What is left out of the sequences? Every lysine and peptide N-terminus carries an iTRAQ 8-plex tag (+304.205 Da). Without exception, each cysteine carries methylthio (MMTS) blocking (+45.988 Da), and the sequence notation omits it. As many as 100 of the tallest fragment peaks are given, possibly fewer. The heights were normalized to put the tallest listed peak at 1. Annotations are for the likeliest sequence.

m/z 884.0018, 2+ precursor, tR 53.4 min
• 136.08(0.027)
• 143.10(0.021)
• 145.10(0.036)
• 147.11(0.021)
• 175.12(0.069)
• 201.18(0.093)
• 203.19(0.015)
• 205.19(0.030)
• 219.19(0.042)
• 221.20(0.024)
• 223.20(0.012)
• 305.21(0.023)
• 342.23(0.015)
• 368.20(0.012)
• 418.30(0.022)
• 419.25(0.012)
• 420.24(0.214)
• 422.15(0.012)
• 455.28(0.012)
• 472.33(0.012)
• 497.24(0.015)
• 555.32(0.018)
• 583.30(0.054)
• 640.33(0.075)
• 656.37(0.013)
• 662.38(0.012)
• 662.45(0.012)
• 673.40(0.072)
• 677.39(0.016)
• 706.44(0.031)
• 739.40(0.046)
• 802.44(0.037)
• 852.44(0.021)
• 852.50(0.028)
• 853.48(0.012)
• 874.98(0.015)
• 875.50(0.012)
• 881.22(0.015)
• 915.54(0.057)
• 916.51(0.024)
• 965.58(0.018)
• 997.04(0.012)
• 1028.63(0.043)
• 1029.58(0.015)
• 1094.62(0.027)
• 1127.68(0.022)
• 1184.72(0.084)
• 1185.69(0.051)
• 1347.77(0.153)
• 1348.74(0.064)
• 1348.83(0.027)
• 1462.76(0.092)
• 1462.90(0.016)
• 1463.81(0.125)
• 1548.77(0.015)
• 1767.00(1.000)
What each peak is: 136.08 imm. Y, 175.12 y1, 420.24 b1, 472.33 y4, 555.32 a2, 583.30 b2, 640.33 b3, 656.37 y7-NH3, 673.40 y7, 739.40 b4, 802.44 y8, 874.98 precursor-H2O^2, 875.50 precursor-NH3^2, 915.54 y9, 1028.63 y10, 1094.62 b7, 1127.68 y11, 1184.72 y12, 1347.77 y13, 1767.00 precursor
Candidate peptides:
  DYGVLLEGSGLALR (high, 99%)
Molecular formula: C72[13C]7H131N20[15N]O24; Theoretical neutral mass: 1765.9881 Da; Precursor error: +0.5 ppm; Intensity explained: 67%; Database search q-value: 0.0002; From protein: Thioredoxin-dependent peroxide reductase, mitochondrial (PRDX3, P30048); Organism: Homo sapiens

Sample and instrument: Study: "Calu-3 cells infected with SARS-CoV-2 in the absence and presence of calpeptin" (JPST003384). Sample species: Homo sapiens. Sample conditions: strain: Calu-3; material: cells. Digested with trypsin. Data acquired on TripleTOF 5600.